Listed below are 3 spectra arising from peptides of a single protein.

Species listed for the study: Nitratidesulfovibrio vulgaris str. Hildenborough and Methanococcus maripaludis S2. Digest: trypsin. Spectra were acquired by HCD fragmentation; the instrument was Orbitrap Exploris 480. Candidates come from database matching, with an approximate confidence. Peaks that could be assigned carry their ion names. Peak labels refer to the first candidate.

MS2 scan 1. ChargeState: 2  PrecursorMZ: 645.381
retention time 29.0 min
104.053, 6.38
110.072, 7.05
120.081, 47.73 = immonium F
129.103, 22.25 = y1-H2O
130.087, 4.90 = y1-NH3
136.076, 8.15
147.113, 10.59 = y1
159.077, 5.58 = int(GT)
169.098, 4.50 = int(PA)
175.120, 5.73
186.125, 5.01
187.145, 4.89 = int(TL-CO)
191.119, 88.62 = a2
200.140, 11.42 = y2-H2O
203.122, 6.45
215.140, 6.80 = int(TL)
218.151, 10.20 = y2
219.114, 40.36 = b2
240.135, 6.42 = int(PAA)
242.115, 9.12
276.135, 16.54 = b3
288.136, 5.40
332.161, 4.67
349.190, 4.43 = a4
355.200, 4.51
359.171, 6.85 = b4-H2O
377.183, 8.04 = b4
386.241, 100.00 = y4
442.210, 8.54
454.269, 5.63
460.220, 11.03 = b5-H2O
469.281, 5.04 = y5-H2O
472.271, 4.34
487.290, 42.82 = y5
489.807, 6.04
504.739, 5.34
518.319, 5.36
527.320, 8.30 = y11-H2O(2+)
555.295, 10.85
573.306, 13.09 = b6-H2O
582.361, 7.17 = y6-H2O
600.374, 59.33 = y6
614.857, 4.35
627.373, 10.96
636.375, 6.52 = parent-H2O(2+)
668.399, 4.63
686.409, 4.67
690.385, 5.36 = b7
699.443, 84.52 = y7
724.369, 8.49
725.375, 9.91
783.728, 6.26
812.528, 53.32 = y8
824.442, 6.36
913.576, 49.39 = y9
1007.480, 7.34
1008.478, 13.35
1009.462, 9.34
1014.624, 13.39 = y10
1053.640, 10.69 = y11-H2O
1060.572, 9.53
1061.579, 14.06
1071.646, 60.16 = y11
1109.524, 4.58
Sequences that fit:
- AFGTTLVLTPAAK 0.99

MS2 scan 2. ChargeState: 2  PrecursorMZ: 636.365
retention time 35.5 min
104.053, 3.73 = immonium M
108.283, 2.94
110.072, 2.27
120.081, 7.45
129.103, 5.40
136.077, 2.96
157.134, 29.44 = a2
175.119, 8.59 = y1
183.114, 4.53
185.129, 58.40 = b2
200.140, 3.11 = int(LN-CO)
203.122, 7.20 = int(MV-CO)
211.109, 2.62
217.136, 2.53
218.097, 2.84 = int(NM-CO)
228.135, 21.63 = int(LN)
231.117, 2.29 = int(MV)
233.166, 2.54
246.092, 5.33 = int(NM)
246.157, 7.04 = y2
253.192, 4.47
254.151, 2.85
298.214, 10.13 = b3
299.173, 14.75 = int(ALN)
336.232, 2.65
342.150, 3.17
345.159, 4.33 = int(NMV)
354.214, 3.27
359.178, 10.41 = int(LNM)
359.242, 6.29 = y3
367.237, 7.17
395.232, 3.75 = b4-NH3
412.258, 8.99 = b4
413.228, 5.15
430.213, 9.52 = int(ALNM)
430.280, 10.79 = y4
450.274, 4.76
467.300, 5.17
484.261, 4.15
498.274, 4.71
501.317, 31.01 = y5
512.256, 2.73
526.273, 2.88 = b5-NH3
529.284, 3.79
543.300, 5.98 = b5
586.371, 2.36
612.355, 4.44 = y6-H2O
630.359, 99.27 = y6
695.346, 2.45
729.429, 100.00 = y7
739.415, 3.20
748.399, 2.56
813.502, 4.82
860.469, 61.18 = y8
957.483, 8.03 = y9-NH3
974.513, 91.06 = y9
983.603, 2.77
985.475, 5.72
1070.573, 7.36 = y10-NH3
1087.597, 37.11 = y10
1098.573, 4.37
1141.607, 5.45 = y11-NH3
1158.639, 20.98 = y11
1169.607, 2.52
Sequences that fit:
- IALNMVEAAIAR 0.99

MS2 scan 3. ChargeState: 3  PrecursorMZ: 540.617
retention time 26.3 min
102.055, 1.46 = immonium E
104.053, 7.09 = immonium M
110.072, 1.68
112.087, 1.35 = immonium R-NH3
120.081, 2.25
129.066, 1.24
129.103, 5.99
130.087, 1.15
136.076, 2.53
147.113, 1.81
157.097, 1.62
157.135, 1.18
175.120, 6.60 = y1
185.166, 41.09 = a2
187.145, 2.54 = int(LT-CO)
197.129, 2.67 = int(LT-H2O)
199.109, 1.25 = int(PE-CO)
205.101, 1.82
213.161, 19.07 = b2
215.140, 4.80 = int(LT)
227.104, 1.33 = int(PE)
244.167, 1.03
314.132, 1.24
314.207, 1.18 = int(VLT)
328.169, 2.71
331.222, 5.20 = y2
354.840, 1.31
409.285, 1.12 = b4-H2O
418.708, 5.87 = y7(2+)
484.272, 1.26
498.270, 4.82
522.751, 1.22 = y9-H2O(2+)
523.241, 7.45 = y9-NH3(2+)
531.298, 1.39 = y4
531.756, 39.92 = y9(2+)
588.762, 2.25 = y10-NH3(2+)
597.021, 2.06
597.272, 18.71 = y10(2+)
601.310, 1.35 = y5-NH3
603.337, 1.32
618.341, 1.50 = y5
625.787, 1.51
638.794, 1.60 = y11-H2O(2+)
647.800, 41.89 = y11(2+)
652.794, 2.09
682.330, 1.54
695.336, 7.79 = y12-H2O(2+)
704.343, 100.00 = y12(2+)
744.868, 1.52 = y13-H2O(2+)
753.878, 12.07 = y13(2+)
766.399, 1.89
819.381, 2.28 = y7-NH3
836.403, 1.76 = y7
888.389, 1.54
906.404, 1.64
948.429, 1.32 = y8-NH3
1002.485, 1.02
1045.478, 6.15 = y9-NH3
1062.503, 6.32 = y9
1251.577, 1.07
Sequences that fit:
- LVLTMPESMSAERR 0.99

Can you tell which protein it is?
Cysteine synthase (cysK, Q72EB5, Nitratidesulfovibrio vulgaris).

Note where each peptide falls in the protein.
IALNMVEAAIAR (47-58), LVLTMPESMSAERR (90-103), AFGTTLVLTPAAK (108-120).

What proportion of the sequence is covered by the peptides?
They cover 39 of 308 residues (13%).